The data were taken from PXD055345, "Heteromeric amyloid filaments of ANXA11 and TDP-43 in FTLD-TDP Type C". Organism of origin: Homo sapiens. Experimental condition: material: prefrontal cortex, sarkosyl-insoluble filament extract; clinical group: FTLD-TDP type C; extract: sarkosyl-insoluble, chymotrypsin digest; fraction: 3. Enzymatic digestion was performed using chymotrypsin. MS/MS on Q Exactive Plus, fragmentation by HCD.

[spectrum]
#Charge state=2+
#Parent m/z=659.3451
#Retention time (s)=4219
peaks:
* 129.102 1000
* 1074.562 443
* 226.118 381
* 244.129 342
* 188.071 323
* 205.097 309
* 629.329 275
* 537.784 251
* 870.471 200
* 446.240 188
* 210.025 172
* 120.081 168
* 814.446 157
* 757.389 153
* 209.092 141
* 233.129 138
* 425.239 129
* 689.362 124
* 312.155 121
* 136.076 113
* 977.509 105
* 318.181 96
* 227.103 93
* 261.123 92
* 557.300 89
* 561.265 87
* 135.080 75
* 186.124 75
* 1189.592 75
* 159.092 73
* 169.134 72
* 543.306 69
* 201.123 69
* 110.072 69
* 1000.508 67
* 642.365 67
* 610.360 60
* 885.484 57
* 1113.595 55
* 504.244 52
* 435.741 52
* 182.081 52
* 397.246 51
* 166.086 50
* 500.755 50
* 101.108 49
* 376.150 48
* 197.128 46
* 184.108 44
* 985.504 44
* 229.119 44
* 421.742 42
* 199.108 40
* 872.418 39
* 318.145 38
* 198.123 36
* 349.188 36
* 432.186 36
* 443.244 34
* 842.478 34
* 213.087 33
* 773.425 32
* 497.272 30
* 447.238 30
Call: KDPYGKPVDIW [weak, 50%]; KDPYGKPVDLW [weak, 50%]
These differ only by I and L, which have the same mass.
Ions assigned (best match): 101.108 -> a1; 136.076 -> imm Y; 159.092 -> imm W; 169.134 -> int PV-CO; 186.124 -> int GK; 197.128 -> int PV; 201.123 -> int DI-CO; 205.097 -> y1; 213.087 -> int DP; 226.118 -> b2-H2O; 227.103 -> b2-NH3; 229.119 -> int DI; 233.129 -> int PY-CO; 244.129 -> b2; 261.123 -> int PY; 312.155 -> int PVD; 318.145 -> int PYG; 318.181 -> y2; 349.188 -> int YGK; 376.150 -> int DPY; 425.239 -> int PVDI; 443.244 -> b8^2+; 446.240 -> int PYGK; 500.755 -> b9^2+; 504.244 -> b4; 537.784 -> y9^2+; 557.300 -> b10^2+; 561.265 -> b5; 629.329 -> y5; 642.365 -> int PYGKPV; 689.362 -> b6; 814.446 -> y7; 885.484 -> b8; 977.509 -> y8; 1000.508 -> b9; 1074.562 -> y9; 1113.595 -> b10; 1189.592 -> y10